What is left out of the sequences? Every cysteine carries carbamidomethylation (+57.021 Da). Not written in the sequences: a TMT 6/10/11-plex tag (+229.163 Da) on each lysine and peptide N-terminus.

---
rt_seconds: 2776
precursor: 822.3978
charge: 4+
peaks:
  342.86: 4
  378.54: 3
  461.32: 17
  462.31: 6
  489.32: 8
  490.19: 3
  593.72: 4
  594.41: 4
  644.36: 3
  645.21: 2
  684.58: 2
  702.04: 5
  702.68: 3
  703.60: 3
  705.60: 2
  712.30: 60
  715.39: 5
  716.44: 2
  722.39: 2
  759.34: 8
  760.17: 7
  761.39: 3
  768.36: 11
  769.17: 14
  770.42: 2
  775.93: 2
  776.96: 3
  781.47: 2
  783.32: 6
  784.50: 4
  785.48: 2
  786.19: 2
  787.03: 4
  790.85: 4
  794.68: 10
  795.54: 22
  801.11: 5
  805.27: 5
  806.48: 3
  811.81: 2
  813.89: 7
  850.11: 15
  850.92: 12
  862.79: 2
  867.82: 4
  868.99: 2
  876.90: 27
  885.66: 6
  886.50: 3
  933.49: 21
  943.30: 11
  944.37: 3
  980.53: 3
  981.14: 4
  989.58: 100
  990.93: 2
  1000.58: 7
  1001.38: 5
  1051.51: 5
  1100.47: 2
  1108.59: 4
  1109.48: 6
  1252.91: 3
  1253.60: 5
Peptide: HAM(+15.99)VVCQDTDDAYIPLNHMDPNQK
Confidence: firm
Chemical formula: C134[13C]8H222N36[15N]2O45S3
Theoretical neutral mass: 3285.5622 Da
Mass error: -0.0 ppm
Explained intensity: 29%
Bonds covered: 8 of 23
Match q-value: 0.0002
From protein: 2-oxoadipate dehydrogenase complex component E1 (Dhtkd1, A2ATU0)
Protein positions: 606-629
Protein's organism: Mus musculus
Interpreted peaks:
712.30,y10²⁺
715.39,y4
716.44,y4 13C
759.34,b11²⁺
768.36,y11²⁺
783.32,b5
784.50,b5 13C
794.68,b12²⁺
850.11,y12²⁺
885.66,y13²⁺
943.30,y14²⁺ or b6
1000.58,y15²⁺
1108.59,y17²⁺

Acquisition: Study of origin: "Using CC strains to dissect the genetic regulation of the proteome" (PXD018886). The biological material was derived from Mus musculus. Recorded for this sample: material: liver; strain: Collaborative Cross inbred strains (mixed); mixed: 10 Collaborative Cross mice of both sexes plus pooled reference channel. enzyme=trypsin. These are CID spectra acquired on Orbitrap Fusion Lumos. The fragment scans are low resolution (about ±0.5 m/z).